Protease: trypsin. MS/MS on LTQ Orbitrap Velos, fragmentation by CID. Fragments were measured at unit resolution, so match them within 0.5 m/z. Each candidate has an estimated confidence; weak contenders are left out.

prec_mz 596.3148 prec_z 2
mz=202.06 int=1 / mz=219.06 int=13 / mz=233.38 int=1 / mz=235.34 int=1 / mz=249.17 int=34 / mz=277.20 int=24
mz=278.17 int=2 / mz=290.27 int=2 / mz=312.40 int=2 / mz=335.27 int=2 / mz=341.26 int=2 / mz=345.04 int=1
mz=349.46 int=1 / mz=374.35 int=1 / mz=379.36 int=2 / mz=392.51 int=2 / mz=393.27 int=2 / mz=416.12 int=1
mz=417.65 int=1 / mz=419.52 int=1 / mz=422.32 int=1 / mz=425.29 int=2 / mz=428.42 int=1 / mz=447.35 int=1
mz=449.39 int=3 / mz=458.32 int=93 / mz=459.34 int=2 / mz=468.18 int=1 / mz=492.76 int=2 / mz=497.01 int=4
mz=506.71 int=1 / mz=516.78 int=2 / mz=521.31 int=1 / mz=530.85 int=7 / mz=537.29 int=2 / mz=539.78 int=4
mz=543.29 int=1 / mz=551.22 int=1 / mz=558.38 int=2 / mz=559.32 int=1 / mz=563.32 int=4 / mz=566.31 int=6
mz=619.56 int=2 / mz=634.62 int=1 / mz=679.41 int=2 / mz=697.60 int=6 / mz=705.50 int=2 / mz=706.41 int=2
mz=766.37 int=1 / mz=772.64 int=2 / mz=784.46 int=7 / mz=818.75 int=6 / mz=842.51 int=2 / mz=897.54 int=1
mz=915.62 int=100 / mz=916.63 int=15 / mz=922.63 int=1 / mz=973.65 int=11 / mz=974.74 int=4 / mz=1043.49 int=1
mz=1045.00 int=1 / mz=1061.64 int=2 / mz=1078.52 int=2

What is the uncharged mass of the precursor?
From (m/z − 1.00728) × 2 we get 1190.615 Da.

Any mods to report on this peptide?
The answer is no.

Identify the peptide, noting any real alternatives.
- IYPLFHAMSL	0.99

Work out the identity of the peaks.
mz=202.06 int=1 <?> / mz=219.06 int=13 <y2> / mz=233.38 int=1 <?> / mz=235.34 int=1 <?> / mz=249.17 int=34 <a2> / mz=277.20 int=24 <b2>
mz=278.17 int=2 <?> / mz=290.27 int=2 <?> / mz=312.40 int=2 <?> / mz=335.27 int=2 <?> / mz=341.26 int=2 <?> / mz=345.04 int=1 <?>
mz=349.46 int=1 <?> / mz=374.35 int=1 <?> / mz=379.36 int=2 <?> / mz=392.51 int=2 <?> / mz=393.27 int=2 <?> / mz=416.12 int=1 <?>
mz=417.65 int=1 <?> / mz=419.52 int=1 <?> / mz=422.32 int=1 <?> / mz=425.29 int=2 <?> / mz=428.42 int=1 <?> / mz=447.35 int=1 <?>
mz=449.39 int=3 <y8-H2O²⁺> / mz=458.32 int=93 <y8²⁺> / mz=459.34 int=2 <?> / mz=468.18 int=1 <?> / mz=492.76 int=2 <?> / mz=497.01 int=4 <?>
mz=506.71 int=1 <?> / mz=516.78 int=2 <?> / mz=521.31 int=1 <?> / mz=530.85 int=7 <?> / mz=537.29 int=2 <?> / mz=539.78 int=4 <y9²⁺>
mz=543.29 int=1 <?> / mz=551.22 int=1 <?> / mz=558.38 int=2 <?> / mz=559.32 int=1 <?> / mz=563.32 int=4 <?> / mz=566.31 int=6 <?>
mz=619.56 int=2 <?> / mz=634.62 int=1 <?> / mz=679.41 int=2 <?> / mz=697.60 int=6 <?> / mz=705.50 int=2 <?> / mz=706.41 int=2 <?>
mz=766.37 int=1 <?> / mz=772.64 int=2 <?> / mz=784.46 int=7 <?> / mz=818.75 int=6 <y7> / mz=842.51 int=2 <?> / mz=897.54 int=1 <?>
mz=915.62 int=100 <y8> / mz=916.63 int=15 <y8 13C> / mz=922.63 int=1 <?> / mz=973.65 int=11 <b8> / mz=974.74 int=4 <b8 13C> / mz=1043.49 int=1 <?>
mz=1045.00 int=1 <?> / mz=1061.64 int=2 <?> / mz=1078.52 int=2 <y9>

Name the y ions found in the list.
y2, y7, y8 and y9.

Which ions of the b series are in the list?
b2 and b8.